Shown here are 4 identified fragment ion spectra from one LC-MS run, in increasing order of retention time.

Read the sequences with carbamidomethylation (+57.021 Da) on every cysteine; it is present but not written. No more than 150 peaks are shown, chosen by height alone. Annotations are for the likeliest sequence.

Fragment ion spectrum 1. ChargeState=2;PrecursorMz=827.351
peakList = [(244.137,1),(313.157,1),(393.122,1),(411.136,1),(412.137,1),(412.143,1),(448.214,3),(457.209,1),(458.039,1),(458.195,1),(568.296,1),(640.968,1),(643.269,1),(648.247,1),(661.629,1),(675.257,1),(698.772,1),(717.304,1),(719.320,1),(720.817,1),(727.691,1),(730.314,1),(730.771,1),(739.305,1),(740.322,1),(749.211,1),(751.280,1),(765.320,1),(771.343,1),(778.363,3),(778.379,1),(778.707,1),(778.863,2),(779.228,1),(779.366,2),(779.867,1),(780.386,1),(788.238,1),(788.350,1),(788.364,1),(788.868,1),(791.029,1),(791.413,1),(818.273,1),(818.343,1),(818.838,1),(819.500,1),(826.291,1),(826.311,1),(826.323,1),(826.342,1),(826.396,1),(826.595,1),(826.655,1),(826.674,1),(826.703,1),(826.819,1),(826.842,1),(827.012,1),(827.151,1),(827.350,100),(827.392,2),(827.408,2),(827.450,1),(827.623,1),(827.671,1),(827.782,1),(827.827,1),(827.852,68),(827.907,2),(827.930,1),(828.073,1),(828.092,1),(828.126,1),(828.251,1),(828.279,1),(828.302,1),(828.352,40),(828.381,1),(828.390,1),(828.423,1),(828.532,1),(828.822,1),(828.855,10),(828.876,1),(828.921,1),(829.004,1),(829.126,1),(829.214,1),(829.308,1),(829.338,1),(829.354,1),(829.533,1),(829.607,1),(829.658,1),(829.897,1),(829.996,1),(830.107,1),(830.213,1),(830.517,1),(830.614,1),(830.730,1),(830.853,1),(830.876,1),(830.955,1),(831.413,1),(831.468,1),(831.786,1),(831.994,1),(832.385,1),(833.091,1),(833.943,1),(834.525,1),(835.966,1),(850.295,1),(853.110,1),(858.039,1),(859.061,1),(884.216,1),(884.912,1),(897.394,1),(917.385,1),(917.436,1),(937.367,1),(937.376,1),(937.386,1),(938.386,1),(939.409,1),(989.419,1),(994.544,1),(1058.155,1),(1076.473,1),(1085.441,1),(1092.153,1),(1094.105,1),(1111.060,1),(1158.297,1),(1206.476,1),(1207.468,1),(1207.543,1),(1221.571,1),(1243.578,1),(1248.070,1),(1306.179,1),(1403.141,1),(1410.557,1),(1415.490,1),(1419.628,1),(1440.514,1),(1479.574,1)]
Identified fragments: 244.137 -> b2, 313.157 -> b3-H3PO4, 393.122 -> b3-H2O, 411.136 -> b3, 412.143 -> b3 13C, 448.214 -> y4, 648.247 -> b6-H2O, 717.304 -> y7, 778.363 -> precursor-H3PO4^2+, 778.863 -> precursor-H3PO4^2+ 13C, 779.366 -> precursor-H3PO4^2+ 13C2, 779.867 -> precursor-H3PO4^2+ 13C3, 788.350 -> y8, 818.343 -> precursor-H2O^2+, 818.838 -> precursor-H2O^2+ 13C, 827.350 -> precursor^2+, 917.385 -> y9, 937.376 -> b9, 938.386 -> b9 13C, 1206.476 -> b12, 1243.578 -> y13, 1410.557 -> y14, 1479.574 -> b15
Possible peptides: {"SRS[+79.9663]PASAEAPGDSGER": "85%"}
Elemental formula: C61H101N22O30P
Monoisotopic mass: 1652.6792 Da
Bonds covered: 7 of 15
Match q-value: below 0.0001
Source protein: Zinc finger protein 511 (ZNF511, Q8NB15)
Protein positions: 183-198

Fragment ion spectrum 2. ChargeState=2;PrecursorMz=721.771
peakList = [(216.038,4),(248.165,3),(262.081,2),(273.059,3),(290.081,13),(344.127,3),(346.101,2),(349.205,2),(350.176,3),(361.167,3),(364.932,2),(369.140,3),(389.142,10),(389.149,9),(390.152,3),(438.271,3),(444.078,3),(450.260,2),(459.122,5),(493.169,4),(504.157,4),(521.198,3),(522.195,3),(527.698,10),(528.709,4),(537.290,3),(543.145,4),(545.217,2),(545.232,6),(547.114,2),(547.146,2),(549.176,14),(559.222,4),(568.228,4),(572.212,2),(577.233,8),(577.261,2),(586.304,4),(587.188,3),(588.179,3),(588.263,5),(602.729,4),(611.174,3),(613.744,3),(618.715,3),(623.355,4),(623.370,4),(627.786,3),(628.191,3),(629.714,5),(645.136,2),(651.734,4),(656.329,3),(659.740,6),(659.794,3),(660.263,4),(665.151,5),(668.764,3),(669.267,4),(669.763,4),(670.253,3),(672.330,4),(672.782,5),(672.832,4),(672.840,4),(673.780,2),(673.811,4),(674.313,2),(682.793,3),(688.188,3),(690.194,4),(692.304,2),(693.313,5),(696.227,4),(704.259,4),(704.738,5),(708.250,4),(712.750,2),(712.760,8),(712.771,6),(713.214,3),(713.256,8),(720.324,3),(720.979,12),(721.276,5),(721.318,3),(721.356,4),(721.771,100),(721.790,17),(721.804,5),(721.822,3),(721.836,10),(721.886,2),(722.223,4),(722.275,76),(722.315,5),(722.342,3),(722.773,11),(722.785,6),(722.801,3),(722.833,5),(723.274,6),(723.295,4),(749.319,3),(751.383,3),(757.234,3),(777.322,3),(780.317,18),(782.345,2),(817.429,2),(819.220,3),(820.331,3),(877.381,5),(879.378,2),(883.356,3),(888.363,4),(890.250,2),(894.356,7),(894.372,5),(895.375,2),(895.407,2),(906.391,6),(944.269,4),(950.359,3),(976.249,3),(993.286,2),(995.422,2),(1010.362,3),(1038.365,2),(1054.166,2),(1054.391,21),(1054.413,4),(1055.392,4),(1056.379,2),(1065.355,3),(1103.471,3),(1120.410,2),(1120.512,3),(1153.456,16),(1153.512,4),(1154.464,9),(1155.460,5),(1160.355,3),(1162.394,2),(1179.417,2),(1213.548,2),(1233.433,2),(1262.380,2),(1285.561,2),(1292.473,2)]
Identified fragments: 262.081 -> a2, 290.081 -> b2, 349.205 -> y3, 389.149 -> b3, 390.152 -> b3 13C, 450.260 -> y4, 527.698 -> y8^2+, 537.290 -> y5, 549.176 -> b4, 568.228 -> y9-H2O^2+, 577.233 -> y9^2+, 672.782 -> precursor-H3PO4^2+, 712.760 -> precursor-H2O^2+, 713.256 -> precursor-H2O^2+ 13C, 721.771 -> precursor^2+, 780.317 -> y6, 894.356 -> y7, 976.249 -> b7-NH3, 993.286 -> b7, 1054.391 -> y8, 1055.392 -> y8 13C, 1153.456 -> y9, 1154.464 -> y9 13C, 1155.460 -> y9 13C2
Possible peptides: {"CEVCNY[+79.9663]STTTK": "99%"}
Elemental formula: C54H88N15O25PS2
Monoisotopic mass: 1441.5255 Da
Bonds covered: 7 of 10
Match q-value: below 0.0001

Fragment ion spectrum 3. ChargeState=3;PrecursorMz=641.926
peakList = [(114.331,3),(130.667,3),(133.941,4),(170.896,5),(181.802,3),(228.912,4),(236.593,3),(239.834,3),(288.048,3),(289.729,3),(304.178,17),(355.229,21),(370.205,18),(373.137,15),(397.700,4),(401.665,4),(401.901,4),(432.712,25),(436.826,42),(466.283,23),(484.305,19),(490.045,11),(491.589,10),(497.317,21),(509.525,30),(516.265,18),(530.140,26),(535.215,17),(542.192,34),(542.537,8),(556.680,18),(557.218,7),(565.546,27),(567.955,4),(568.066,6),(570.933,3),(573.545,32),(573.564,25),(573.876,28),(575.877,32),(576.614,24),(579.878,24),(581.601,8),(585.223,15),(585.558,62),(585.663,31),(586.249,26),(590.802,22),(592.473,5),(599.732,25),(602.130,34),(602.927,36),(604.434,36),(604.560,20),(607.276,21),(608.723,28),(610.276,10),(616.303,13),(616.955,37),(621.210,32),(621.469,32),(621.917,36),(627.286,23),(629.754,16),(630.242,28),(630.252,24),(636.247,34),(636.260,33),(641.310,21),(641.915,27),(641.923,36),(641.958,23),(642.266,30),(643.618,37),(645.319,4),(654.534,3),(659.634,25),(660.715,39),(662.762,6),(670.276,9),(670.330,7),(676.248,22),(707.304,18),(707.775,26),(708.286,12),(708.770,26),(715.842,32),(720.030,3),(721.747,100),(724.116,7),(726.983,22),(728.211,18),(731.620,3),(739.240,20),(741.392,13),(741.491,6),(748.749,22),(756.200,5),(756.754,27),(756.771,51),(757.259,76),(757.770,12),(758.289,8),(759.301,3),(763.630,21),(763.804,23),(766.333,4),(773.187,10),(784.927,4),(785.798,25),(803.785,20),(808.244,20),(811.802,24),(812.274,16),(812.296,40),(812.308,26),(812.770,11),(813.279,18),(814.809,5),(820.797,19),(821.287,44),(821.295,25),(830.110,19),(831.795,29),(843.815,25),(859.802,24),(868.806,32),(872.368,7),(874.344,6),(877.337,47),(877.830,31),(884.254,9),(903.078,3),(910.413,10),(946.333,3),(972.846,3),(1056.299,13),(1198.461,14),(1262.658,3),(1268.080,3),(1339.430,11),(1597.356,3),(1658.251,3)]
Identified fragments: 585.223 -> y13^3+, 599.732 -> y9^2+, 627.286 -> y5, 636.247 -> precursor-NH3^3+, 708.770 -> b11-H2O^2+, 756.754 -> y11^2+, 811.802 -> y12-H2O^2+, 812.274 -> y12-NH3^2+, 812.308 -> y12-H2O^2+ 13C, 812.770 -> y12-NH3^2+ 13C, 820.797 -> y12^2+, 821.295 -> y12^2+ 13C, 868.806 -> y13-NH3^2+, 877.337 -> y13^2+, 1198.461 -> y9
Possible peptides: {"GLLQAY[+79.9663]CCHNHADER": "90%"}
Elemental formula: C75H115N26O28PS2
Monoisotopic mass: 1922.7553 Da
Bonds covered: 5 of 14
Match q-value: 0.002
Source protein: Structural maintenance of chromosomes protein 6 (SMC6, Q96SB8)
Protein positions: 529-543

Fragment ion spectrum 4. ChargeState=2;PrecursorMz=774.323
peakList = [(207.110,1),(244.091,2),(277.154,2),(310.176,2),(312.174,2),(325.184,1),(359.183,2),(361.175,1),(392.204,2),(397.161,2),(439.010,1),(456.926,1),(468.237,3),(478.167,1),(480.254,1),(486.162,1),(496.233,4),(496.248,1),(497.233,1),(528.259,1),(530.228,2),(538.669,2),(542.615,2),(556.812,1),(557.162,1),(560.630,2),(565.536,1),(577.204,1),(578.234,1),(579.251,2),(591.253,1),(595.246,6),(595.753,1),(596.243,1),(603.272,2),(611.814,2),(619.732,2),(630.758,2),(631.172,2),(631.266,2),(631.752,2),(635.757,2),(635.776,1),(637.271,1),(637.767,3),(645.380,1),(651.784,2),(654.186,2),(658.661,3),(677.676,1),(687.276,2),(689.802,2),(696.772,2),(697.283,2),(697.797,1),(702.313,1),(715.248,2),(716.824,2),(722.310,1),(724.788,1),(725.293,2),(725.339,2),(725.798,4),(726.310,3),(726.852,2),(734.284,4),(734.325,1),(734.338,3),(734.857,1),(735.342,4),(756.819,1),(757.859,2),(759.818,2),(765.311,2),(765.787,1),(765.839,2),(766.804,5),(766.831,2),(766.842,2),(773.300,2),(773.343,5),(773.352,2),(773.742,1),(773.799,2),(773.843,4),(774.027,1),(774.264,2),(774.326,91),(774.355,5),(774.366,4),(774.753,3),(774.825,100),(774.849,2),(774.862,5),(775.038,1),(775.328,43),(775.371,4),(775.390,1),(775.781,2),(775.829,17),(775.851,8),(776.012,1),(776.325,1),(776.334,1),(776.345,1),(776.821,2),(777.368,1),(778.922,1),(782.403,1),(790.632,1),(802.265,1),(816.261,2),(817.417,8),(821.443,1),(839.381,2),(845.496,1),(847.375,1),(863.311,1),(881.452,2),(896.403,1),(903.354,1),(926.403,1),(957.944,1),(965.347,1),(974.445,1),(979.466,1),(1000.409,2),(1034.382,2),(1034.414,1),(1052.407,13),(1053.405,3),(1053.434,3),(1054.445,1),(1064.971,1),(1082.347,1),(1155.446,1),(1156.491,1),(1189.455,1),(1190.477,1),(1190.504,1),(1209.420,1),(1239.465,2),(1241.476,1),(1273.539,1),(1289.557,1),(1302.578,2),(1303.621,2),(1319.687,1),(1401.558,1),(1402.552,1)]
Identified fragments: 310.176 -> y2, 468.237 -> a5, 496.233 -> b5, 496.248 -> y3, 497.233 -> b5 13C, 557.162 -> PY[+79.9663]ES internal, 595.246 -> y8^2+, 595.753 -> y8^2+ 13C, 619.732 -> b10^2+, 630.758 -> y9^2+, 687.276 -> y10-H2O^2+, 724.788 -> y11^2+, 725.293 -> y11^2+ 13C, 725.339 -> precursor-H3PO4^2+, 725.798 -> y11^2+ 13C2, 765.311 -> precursor-H2O^2+, 774.326 -> precursor^2+, 965.347 -> b8, 1034.382 -> b9-H2O, 1034.414 -> y7-H2O, 1052.407 -> b9, 1053.405 -> b9 13C, 1189.455 -> y8, 1401.558 -> b11, 1402.552 -> b11 13C
Possible peptides: {"VGMAHPY[+79.9663]ESWYK": "99%"}
Elemental formula: C69H95N16O21PS
Monoisotopic mass: 1546.6316 Da
Bonds covered: 8 of 11
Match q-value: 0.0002
Source protein: Transcription factor Sp9 (SP9, P0CG40)
Protein positions: 149-160

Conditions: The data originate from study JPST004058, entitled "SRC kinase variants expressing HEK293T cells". The sample analysed here came from Homo sapiens. Recorded for this sample: strain: HEK293T; material: cell lysate; extract: TiO2 phosphopeptide enrichment. The digest was prepared with trypsin.